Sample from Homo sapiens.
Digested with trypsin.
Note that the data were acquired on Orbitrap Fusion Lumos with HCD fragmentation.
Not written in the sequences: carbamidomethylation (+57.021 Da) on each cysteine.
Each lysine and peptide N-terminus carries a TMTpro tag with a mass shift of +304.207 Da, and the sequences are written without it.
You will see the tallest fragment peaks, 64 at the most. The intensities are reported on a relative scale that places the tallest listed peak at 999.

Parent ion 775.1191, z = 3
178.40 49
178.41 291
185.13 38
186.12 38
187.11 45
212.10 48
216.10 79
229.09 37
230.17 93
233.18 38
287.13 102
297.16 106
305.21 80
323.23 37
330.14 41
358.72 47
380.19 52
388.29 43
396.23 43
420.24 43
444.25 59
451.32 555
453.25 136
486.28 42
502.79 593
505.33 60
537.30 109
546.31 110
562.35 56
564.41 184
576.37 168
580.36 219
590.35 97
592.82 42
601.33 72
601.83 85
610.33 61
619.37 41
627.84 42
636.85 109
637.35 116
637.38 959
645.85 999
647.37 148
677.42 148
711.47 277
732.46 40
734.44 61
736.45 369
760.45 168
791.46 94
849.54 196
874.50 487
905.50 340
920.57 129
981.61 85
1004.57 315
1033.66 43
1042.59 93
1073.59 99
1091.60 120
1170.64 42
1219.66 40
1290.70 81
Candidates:
* SLATGGNVSQALALVGEK [99%]
Error: -2.1 ppm
Matched intensity: 52%
Bond coverage: 16 of 17
Source protein: Vacuolar protein sorting-associated protein 8 homolog (VPS8, Q8N3P4)
Location: 454-471
Taxon: Homo sapiens
Observed mass: 2322.335 Da
Labelled peaks: int. LA at 185.13; int. VS at 187.11; int. SQ at 216.10; int. GGN at 229.09; int. SQA at 287.13; cleaved tag at 305.21; int. TGGN at 330.14; y(1) at 451.32; b(2) at 505.33; y(2)-H2O at 562.35; b(3) at 576.37; y(2) at 580.36; y(3)-H2O at 619.37; y(3) at 637.38; b(4) at 677.42; b(5) at 734.44; y(4) at 736.45; b(6) at 791.46; y(5) at 849.54; y(15)++ at 874.50; b(7) at 905.50; y(6) at 920.57; b(8) at 1004.57; y(7) at 1033.66; b(9)-H2O at 1073.59; b(9) at 1091.60; b(10) at 1219.66; b(11) at 1290.70